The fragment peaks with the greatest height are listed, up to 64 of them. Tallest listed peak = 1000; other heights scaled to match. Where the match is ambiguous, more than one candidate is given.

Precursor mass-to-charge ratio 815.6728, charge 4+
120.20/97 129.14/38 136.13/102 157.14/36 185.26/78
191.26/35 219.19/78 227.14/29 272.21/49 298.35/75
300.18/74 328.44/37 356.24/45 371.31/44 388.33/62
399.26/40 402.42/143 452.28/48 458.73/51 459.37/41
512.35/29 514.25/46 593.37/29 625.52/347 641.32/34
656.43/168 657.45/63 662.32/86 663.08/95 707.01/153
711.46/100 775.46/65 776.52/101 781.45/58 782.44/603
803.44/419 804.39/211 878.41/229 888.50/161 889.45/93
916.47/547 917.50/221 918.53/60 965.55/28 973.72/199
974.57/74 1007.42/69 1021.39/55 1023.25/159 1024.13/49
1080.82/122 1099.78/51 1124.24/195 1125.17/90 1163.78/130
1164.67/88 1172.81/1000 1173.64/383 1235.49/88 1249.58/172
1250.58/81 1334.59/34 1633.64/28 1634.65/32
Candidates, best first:
  GRPITMFIPSDVDNYDDIRTELPPEKLK | 90%
Modifications: none; Chemical formula: C145H231N37O46S; Matched intensity: 58%; Backbone bonds with an ion: 10 of 27; From protein: Echinoderm microtubule-associated protein-like 4 (Eml4, Q3UMY5); Position in protein: 244-271; Organism: Mus musculus; Residues whose order the peaks leave open: G1-M6, D13-D17, I18-L22, P23-E25, K26-K28
Peak assignments: [(120.20, "F immonium"), (129.14, "y1-H2O"), (136.13, "Y immonium"), (356.24, "y6++"), (371.31, "y3-NH3"), (388.33, "y3"), (402.42, "b7++"), (458.73, "b8++"), (656.43, "b6"), (657.45, "b6 M+1"), (662.32, "y11++"), (711.46, "y6"), (775.46, "a7"), (782.44, "y20+++"), (803.44, "b7"), (804.39, "b7 M+1"), (888.50, "a8"), (916.47, "b8 or y15++"), (973.72, "y16++"), (1023.25, "y17++"), (1080.82, "y18++"), (1124.24, "y19++"), (1163.78, "y20-H2O++"), (1172.81, "y20++")]

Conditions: The digestion used trypsin. Spectra were recorded on Orbitrap Fusion using HCD fragmentation. Low-resolution MS/MS; allow 0.5 m/z on fragment masses.